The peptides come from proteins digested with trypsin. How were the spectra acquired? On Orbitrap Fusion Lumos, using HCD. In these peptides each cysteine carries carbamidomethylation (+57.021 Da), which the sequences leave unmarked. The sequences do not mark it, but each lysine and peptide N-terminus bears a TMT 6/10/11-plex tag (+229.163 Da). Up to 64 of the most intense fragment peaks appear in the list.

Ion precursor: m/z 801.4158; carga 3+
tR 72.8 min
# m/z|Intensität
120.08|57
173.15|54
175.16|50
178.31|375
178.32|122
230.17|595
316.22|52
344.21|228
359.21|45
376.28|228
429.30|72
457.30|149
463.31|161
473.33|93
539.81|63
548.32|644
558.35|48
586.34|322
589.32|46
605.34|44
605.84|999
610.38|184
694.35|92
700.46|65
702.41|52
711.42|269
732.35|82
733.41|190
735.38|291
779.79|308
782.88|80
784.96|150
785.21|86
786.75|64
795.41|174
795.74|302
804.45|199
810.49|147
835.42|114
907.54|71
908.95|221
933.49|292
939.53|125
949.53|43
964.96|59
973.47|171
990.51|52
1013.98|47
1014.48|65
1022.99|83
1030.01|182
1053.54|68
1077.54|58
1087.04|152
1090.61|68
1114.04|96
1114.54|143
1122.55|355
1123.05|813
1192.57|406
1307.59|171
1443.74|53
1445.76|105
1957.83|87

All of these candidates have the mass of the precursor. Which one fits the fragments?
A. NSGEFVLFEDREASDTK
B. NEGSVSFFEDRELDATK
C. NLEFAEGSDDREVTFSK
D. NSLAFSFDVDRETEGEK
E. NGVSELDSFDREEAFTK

C (NLEFAEGSDDREVTFSK).

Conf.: near certain, 99%
Interpreted peaks: 120.08: immonium F | 230.17: tag ion | 316.22: a1+ | 344.21: b1+ | 376.28: y1+ | 429.30: a2+ | 457.30: b2+ | 463.31: y2+ | 539.81: y7-NH3++ | 548.32: y7++ | 558.35: a3+ | 586.34: b3+ | 605.84: y8++ | 610.38: y3+ | 711.42: y4+ | 732.35: b11++ | 733.41: b4+ | 735.38: y11++ | 795.41: precursor-H2O+++ | 795.74: precursor-NH3+++ | 804.45: b5+ | 810.49: y5+ | 835.42: y13++ | 908.95: y14++ | 933.49: b6+ | 939.53: y6+ | 964.96: y15-NH3++ | 973.47: y15++ | 990.51: b7+ | 1013.98: b16++ | 1014.48: b16++ isotope | 1030.01: y16++ | 1077.54: b8+ | 1192.57: b9+ | 1307.59: b10+